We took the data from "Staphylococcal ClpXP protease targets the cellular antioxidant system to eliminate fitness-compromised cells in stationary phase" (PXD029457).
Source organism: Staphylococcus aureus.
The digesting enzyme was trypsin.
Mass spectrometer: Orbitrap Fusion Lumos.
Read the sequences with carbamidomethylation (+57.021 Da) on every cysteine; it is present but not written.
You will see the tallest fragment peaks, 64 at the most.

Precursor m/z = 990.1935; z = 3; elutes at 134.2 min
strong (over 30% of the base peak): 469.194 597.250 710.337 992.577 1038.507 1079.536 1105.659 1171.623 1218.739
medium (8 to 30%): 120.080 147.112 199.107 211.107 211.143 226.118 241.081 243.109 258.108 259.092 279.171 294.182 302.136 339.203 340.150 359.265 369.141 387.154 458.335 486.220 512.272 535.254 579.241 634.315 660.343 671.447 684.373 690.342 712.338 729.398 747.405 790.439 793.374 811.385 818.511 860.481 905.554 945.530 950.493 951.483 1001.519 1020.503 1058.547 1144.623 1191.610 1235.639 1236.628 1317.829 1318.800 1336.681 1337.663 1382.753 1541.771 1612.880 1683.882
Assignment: (pyro)-QVEEQLTNLNQNQEVLISSFNVVLVK (99%)
Theoretical neutral mass: 2967.5553 Da; Error: +1.1 ppm; Share of listed intensity explained: 56%; Cleavages seen: 17 of 25; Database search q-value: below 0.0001; Observed mass: 2967.559 Da; Residues the ladder does not order: Q1-V2, N8-L9, N10-E14, N21-V22, L24-V25
Fragment ions:
147.112: y1
359.265: y3
458.335: y4
671.447: y6
818.511: y7
905.554: y8
992.577: y9
1105.659: y10
1218.739: y11
1317.829: y12
211.107: b2
340.150: b3
469.194: b4
597.250: b5
710.337: b6
811.385: b7
1038.507: b9
579.241: b5-H2O
793.374: b7-H2O
1020.503: b9-H2O
241.081: internal-EE-H2O
243.109: internal-NQ
258.108: internal-EQ
259.092: internal-EE
369.141: internal-EEQ-H2O
387.154: internal-EEQ
486.220: internal-VEEQ
120.080: imm(F)